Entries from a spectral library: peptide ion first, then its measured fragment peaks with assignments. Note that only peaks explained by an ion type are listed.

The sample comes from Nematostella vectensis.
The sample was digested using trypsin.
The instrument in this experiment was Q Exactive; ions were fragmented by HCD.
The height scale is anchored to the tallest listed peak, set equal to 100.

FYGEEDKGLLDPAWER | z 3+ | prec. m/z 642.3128
136.076: 91 [Y immonium]
175.120: 11 [y1]
187.072: 10 [internal GE]
244.130: 5 [internal DK]
283.145: 100 [a2]
304.163: 5 [y2]
311.140: 79 [b2]
329.669: 14 [y5++]
490.242: 8 [y3]
561.279: 8 [y4]
592.830: 6 [y10++]
658.333: 85 [y5]
773.360: 16 [y6]
807.892: 22 [y14++]
886.451: 14 [y7]
889.423: 5 [y15++]
1056.549: 20 [y9]
How sure: 99%

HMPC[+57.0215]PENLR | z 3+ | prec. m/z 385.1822
84.045: 12 [E-H2O immonium]
86.097: 44 [L/I immonium]
102.056: 8 [E immonium]
104.054: 11 [M immonium]
110.072: 56 [H immonium]
133.044: 16 [C(cam) immonium]
175.120: 20 [y1]
199.108: 11 [internal PE-CO]
227.103: 11 [internal PE]
241.113: 9 [a2]
269.108: 100 [b2]
305.670: 8 [y5-H2O++]
314.675: 20 [y5++]
402.246: 35 [y3]
513.279: 13 [y4-H2O]
526.193: 22 [b4]
531.290: 19 [y4]
628.343: 50 [y5]
How sure: 99%

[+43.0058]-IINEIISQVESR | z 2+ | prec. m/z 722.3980
129.103: 63 [a1]
157.098: 99 [b1]
262.151: 19 [y2]
270.182: 16 [b2]
357.178: 76 [internal INE]
384.228: 14 [b3]
391.198: 100 [y3]
513.267: 31 [b4]
705.353: 60 [y6]
818.433: 65 [y7]
931.513: 27 [y8]
How sure: 90%